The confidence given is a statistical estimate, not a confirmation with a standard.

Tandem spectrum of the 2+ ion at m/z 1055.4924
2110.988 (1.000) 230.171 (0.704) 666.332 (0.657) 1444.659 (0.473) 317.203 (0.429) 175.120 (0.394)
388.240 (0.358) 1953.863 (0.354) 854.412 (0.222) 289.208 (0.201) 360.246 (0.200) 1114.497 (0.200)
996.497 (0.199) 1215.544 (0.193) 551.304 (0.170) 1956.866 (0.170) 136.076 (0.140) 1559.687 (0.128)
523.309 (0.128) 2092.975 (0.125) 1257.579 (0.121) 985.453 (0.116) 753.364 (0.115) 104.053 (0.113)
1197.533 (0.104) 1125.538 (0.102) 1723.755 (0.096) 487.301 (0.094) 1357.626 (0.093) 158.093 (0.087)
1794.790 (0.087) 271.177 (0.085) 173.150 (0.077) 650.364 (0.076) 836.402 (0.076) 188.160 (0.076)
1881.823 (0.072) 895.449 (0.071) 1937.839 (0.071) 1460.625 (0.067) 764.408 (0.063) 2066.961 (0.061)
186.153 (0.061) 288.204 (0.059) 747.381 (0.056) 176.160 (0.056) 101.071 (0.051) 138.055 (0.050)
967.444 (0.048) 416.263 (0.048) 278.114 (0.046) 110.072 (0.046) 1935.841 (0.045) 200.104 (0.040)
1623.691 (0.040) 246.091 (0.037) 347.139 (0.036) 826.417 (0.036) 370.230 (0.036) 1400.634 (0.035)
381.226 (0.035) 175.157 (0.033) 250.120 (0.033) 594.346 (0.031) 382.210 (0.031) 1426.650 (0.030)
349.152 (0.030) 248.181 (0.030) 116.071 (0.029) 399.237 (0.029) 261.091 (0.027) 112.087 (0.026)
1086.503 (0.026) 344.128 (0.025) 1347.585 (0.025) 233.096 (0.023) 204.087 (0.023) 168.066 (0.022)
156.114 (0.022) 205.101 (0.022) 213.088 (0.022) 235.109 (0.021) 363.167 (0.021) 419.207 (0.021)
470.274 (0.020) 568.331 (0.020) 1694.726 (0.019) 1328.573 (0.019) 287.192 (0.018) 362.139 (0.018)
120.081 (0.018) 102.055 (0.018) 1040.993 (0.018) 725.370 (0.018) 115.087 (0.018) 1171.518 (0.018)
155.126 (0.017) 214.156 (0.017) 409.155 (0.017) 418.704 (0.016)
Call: [TMT6plex]-SAYDSTMETMNYAQIR (99%)
Elemental formula: C86[13C]4H141N22[15N]O31S2; Explained intensity: 70%; Bond coverage: 15 of 15; From protein: ATP-citrate synthase (ACLY, P53396); Species: Homo sapiens; Order not fixed by the main ion series: none
Matched peaks: Q immonium = 101.071; E immonium = 102.055; M immonium = 104.053; R-NH3 immonium = 112.087; Y immonium = 136.076; y1-NH3 = 158.093; y1 = 175.120; int(AQ) = 200.104; int(TM-CO) = 205.101; tag ion = 230.171; int(TM) = 233.096; int(AY) = 235.109; int(MN) = 246.091; int(NY-CO) = 250.120; int(ME) = 261.091; y2-NH3 = 271.177; int(NY) = 278.114; y2 = 288.204; a1 = 289.208; b1 = 317.203; int(TME-H2O) = 344.128; int(TMN) = 347.139; int(NYA) = 349.152; a2 = 360.246; int(TME) = 362.139; int(YAQ) = 363.167; b2-H2O = 370.230; b2 = 388.240; y3-NH3 = 399.237; int(MNY) = 409.155; y3 = 416.263; y4-NH3 = 470.274; y4 = 487.301; a3 = 523.309; b3 = 551.304; y5 = 650.364; b4 = 666.332; a5 = 725.370; y6-NH3 = 747.381; b5 = 753.364; y6 = 764.408; a6 = 826.417; b6-H2O = 836.402; b6 = 854.412; y7 = 895.449; b7-H2O = 967.444; b7 = 985.453; y8 = 996.497; a8 = 1086.503; b8 = 1114.497; y9 = 1125.538; b9-H2O = 1197.533; b9 = 1215.544; b10-H2O = 1328.573; y11 = 1357.626; y12-H2O = 1426.650; y12 = 1444.659; b11 = 1460.625; y13 = 1559.687; b12 = 1623.691; b13 = 1694.726

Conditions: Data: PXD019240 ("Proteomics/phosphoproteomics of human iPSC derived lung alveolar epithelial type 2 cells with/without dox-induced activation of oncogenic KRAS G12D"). Biological source: Homo sapiens. The proteins were cleaved with trypsin. Acquisition instrument: Q Exactive HF-X. Fragment m/z values are singly charged equivalents where a charge could be assigned, and as recorded otherwise.